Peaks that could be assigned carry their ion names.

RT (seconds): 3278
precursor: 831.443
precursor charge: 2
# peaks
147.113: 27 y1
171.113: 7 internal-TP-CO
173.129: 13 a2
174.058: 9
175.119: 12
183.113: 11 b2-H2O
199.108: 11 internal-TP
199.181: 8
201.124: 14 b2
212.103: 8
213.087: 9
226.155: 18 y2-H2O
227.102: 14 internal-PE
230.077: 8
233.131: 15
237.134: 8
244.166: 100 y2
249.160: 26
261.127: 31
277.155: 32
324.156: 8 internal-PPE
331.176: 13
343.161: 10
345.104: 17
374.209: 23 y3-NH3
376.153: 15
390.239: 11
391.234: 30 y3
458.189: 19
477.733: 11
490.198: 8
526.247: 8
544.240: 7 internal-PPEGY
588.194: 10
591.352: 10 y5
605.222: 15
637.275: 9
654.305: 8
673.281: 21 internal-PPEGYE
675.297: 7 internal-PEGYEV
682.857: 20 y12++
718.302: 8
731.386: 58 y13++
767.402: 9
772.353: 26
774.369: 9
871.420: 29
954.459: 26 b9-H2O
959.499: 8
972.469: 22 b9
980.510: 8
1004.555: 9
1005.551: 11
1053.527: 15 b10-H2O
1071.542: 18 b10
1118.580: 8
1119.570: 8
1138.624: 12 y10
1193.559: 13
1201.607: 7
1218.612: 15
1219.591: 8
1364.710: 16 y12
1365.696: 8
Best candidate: VTPPEGYEVVTVFPK [confident, 99%]
Monoisotopic mass: 1660.8712 Da
Bonds covered: 8 of 14
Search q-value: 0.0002
Source protein: PDZ and LIM domain protein 1 (PDLIM1, O00151)
Position in protein: 315-329
Organism: Homo sapiens
Measured neutral mass: 1660.871 Da
Order not shown by the fragments: V1-T2, P4-E5, G6-V9, T11-V12

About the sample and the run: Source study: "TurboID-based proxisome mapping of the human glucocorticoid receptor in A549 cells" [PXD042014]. Species sampled: Homo sapiens. Sample details: strain: A549; material: cells; extract: streptavidin pull-down of biotinylated proteins. Protease for the digest: trypsin. Peptides were fragmented with HCD and the spectra were recorded on Q Exactive HF.